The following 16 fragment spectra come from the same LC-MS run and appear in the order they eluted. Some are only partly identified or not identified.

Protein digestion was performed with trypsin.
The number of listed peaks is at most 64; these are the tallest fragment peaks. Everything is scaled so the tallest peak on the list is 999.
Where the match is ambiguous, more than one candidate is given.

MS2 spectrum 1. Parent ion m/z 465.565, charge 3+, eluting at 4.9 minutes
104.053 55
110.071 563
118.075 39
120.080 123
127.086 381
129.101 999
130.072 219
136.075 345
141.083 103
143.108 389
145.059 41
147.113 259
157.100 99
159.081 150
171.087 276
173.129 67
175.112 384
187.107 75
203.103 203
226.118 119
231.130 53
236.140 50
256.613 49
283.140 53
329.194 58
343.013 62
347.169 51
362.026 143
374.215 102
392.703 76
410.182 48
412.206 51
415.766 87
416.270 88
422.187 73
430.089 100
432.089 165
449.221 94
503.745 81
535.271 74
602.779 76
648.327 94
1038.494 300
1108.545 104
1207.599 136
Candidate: not identified

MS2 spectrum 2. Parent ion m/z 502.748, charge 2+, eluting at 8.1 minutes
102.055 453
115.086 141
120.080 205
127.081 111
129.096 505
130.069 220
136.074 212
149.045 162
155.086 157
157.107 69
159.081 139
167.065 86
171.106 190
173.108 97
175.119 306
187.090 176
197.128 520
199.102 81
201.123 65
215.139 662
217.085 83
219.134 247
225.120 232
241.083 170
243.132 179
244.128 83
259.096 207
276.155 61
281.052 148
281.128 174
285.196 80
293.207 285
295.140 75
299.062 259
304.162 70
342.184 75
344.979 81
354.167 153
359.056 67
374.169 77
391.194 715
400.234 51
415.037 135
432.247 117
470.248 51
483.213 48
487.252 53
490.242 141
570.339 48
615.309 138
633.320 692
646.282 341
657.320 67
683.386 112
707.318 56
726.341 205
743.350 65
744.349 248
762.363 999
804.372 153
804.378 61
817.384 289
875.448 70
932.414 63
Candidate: ELEEISER - 85%; else ELEELSER - 10%
Modifications: none; Bonds covered: 6 of 7; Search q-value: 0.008
Fragment ions for the first candidate:
y6 762.363
y3 391.194
y5 633.320
a2 215.139
a1 102.055
y1 175.119
y6-H2O 744.349
b2 243.132
b3-H2O 354.167
y5-H2O 615.309
y4-NH3^2+ 244.128
y3-NH3 374.169
y7 875.448
y2 304.162
y1-H2O 157.107
internal IS 201.123
y4-NH3 487.252
b4-H2O 483.213

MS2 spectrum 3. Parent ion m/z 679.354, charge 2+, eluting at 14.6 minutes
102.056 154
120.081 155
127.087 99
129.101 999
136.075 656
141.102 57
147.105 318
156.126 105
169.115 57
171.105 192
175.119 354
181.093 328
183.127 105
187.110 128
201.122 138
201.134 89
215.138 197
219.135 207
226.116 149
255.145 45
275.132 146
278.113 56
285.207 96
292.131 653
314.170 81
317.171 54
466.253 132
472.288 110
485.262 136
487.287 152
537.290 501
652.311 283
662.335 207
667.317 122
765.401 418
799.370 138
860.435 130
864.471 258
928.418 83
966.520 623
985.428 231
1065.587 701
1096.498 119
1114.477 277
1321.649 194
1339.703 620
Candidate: unassigned

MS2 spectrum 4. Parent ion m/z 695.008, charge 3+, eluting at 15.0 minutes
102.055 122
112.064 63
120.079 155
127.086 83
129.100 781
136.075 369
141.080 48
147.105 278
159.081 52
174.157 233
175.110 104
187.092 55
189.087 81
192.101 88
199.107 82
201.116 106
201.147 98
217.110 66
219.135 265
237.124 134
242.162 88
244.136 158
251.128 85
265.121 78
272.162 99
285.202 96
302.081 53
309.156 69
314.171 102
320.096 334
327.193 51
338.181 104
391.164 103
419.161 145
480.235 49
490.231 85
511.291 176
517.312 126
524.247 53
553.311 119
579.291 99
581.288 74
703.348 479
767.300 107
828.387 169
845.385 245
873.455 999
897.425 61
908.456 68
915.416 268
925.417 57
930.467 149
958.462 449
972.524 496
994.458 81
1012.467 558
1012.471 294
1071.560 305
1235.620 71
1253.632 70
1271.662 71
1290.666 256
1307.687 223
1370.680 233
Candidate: YTTGDHIGILPSNSDEHVK - 90%
Modifications: none; Bonds covered: 6 of 18; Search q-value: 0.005
Fragment ions:
b9 958.462
imm(Y) 136.075
b10 1071.560
y9 1012.471
y8 915.416
b8 845.385
y7 828.387
a9 930.467
a2 237.124
imm(E) 102.055
y9-H2O 994.458
b2 265.121

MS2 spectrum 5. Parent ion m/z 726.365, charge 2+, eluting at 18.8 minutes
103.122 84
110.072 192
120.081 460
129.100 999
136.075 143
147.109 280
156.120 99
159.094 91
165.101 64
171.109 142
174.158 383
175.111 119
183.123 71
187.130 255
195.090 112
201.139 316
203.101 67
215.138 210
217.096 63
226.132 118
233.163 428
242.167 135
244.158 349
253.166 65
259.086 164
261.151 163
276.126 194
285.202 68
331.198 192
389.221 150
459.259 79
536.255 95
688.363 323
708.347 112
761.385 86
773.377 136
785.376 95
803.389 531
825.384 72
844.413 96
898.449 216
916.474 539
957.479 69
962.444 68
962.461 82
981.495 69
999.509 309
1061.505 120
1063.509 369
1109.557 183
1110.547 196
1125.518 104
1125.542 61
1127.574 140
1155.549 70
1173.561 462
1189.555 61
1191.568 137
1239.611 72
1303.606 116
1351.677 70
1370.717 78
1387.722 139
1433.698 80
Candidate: LFQM[Oxidation]LDTQQSPK - 99%
Modifications: oxidation on M4; Bonds covered: 7 of 11; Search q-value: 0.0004
Fragment ions:
y8 916.474
y7 803.389
y10-H2O 1173.561
imm(F) 120.081
a2 233.163
y9 1063.509
y6 688.363
y9-CH4SO 999.509
y3 331.198
b3 389.221
y10-CH4SO 1127.574
y10 1191.568
b4 536.255
y7-H2O 785.376
y4 459.259

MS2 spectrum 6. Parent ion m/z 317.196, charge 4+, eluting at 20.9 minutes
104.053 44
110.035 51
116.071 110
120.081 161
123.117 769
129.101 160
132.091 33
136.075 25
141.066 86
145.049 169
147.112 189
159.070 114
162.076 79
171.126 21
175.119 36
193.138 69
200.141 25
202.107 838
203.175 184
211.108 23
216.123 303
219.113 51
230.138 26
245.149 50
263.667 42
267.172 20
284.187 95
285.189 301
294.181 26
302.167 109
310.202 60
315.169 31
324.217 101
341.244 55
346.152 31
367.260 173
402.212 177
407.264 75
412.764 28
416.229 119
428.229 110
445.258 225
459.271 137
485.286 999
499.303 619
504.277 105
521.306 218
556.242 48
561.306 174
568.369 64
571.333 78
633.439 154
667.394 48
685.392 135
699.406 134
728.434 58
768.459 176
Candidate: not identified

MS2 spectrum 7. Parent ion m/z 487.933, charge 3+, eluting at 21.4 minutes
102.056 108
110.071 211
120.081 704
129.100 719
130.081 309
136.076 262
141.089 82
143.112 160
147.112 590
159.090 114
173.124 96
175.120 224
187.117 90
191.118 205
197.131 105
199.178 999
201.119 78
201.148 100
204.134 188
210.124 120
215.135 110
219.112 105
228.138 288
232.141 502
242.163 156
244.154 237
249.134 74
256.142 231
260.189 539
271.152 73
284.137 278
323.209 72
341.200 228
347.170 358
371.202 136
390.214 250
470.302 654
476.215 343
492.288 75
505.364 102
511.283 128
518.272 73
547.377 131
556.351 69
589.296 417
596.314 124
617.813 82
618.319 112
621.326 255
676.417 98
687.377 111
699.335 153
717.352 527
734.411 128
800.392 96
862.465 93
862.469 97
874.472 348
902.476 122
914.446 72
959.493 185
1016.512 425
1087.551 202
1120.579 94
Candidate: unassigned

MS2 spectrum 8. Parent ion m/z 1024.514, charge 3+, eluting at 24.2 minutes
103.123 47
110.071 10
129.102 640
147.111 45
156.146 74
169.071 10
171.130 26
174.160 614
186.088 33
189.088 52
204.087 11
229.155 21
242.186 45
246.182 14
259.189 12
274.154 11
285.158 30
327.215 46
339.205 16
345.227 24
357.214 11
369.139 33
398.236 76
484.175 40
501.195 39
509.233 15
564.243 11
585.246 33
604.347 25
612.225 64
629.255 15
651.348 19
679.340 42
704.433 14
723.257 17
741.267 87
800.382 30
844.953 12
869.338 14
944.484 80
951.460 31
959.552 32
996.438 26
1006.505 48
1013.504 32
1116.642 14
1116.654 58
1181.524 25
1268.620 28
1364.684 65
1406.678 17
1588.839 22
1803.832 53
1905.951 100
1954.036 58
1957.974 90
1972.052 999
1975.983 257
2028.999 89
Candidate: unidentified

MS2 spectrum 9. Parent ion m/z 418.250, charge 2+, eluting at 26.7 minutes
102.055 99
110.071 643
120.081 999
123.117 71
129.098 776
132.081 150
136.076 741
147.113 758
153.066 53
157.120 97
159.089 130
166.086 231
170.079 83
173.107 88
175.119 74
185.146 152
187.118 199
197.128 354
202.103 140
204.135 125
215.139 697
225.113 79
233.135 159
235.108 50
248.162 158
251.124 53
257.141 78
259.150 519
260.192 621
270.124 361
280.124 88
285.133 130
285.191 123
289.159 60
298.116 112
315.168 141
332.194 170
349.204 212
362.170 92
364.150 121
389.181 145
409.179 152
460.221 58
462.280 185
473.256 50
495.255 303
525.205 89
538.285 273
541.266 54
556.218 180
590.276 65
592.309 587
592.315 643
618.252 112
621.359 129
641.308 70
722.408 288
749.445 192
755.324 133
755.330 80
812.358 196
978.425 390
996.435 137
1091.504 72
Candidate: LTDFVIK - 60%
Fragment ions:
imm(F) 120.081
y1 147.113
b2 215.139
b2-H2O 197.128
y6 722.408
y5 621.359
internal TDF 364.150
internal DFV 362.170

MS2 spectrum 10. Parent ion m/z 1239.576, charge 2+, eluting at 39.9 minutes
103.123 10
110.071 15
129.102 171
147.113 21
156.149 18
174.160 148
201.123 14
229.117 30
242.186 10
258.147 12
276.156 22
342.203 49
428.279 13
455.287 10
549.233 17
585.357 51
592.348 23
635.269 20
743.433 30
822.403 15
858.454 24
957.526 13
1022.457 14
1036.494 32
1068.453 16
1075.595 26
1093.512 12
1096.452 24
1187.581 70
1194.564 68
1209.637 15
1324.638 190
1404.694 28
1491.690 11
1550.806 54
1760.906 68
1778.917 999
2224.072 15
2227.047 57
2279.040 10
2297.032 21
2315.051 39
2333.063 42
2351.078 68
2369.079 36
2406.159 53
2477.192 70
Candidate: not identified

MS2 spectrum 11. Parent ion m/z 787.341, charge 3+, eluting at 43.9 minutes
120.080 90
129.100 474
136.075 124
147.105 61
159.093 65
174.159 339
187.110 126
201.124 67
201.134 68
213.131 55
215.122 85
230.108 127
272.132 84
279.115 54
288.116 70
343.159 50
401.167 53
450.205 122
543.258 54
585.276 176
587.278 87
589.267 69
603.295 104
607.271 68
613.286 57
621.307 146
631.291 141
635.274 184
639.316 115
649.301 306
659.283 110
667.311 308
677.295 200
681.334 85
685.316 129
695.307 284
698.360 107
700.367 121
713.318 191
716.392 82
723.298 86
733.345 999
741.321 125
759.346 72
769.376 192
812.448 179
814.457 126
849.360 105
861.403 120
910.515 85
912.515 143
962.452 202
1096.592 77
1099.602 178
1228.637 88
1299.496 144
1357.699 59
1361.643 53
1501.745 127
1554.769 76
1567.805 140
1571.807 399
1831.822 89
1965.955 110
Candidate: VGEDPSTYYGDDVTQPWGSMR - 90%
Modifications: none; Bonds covered: 6 of 20; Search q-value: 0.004
Fragment ions:
y6 733.345
a2 129.100
y8 962.452
b12 1299.496
imm(Y) 136.075
y7 861.403
b8 849.360
imm(W) 159.093
b4 401.167

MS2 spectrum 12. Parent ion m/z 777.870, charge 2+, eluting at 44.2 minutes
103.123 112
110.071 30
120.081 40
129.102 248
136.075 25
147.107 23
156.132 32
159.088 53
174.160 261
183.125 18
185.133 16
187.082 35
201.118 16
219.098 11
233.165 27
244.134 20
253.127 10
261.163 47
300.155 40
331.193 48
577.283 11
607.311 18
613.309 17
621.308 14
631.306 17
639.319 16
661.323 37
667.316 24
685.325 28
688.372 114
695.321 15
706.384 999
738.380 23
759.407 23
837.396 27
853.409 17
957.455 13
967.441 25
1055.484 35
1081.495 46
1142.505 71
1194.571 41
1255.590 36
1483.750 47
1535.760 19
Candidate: GEILSSMTEFEPSK - 90%
Modifications: none; Bonds covered: 6 of 13; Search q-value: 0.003
Fragment ions:
y1-H2O 129.102
y10 1142.505
y3 331.193
b3 300.155
imm(F) 120.081
y11 1255.590
y9 1055.484
y7 837.396
y5 607.311

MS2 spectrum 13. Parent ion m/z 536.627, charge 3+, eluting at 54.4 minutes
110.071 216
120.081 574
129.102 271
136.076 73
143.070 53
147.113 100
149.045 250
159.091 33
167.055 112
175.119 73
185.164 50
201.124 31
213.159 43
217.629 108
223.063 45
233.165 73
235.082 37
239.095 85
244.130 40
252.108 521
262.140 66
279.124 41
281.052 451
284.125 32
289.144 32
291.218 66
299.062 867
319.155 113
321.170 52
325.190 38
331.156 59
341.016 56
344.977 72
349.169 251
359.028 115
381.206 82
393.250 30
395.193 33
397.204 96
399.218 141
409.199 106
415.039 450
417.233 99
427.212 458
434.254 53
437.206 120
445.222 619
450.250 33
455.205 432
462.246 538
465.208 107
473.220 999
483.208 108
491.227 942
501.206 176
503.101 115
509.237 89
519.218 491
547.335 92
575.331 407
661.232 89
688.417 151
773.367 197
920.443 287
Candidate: no reliable match

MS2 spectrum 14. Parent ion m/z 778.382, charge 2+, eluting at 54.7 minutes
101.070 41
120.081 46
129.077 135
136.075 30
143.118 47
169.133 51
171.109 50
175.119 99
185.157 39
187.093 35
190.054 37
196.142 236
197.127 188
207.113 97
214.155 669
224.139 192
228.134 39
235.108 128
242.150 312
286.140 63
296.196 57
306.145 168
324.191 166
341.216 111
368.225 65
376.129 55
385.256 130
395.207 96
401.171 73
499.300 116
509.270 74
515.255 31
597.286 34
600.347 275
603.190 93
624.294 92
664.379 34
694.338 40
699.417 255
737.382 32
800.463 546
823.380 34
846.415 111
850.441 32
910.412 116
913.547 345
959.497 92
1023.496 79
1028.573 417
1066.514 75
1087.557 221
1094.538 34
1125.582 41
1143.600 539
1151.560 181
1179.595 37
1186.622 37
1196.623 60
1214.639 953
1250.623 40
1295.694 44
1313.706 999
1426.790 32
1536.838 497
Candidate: SFAVGALSEM[Oxidation]ALGMR - 70%; else SFAVGALSEMALGM[Oxidation]R - 20%
Fragment ions for the first candidate:
y11-CH4SO 1087.557
y11 1151.560
b3 306.145
b2 235.108
y8 910.412
y8-CH4SO 846.415
y1 175.119
a2 207.113
y9-CH4SO 959.497
y9 1023.496
imm(F) 120.081
y6 694.338
y12-CH4SO 1186.622
y7 823.380
y10 1094.538

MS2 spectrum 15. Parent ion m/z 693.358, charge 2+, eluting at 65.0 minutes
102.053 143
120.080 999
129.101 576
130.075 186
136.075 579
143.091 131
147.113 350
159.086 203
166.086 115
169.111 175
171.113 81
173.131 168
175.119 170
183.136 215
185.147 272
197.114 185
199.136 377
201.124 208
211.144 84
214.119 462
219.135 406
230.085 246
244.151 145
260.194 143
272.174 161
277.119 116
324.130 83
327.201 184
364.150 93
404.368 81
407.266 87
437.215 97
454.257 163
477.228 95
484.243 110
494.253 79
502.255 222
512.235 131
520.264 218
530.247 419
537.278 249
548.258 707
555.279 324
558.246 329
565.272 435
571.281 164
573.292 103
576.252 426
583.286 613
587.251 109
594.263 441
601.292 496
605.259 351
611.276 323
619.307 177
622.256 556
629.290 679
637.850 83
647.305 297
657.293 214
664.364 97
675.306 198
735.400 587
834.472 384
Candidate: unknown

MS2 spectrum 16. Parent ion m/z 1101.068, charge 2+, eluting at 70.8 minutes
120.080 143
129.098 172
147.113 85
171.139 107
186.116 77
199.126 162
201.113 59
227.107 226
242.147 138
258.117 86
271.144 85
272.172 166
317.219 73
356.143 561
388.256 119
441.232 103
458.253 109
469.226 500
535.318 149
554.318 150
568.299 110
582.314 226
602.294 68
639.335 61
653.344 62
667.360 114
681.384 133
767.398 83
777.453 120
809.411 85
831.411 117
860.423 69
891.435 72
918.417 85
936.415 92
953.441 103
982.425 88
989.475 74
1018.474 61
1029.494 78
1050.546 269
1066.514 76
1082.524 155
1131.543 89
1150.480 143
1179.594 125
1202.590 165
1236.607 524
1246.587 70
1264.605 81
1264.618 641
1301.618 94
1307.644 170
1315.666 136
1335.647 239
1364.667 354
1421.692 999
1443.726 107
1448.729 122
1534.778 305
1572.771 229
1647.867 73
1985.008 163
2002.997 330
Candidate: VVPEELLGGAGEGTDELFAGLK - 99%
Modifications: none; Bonds covered: 14 of 21; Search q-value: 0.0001
Fragment ions:
y15 1421.692
internal PEE 356.143
y12 1236.607
internal PEEL 469.226
y14 1364.667
y20 2002.997
y16 1534.778
y10 1050.546
internal PEELL 582.314
y13 1307.644
y20-H2O 1985.008
y5 535.318
imm(F) 120.080
y11 1179.594
y7 777.453
y4 388.256
b6 667.360
y1 147.113
y3 317.219
y17 1647.867
internal PEELLG 639.335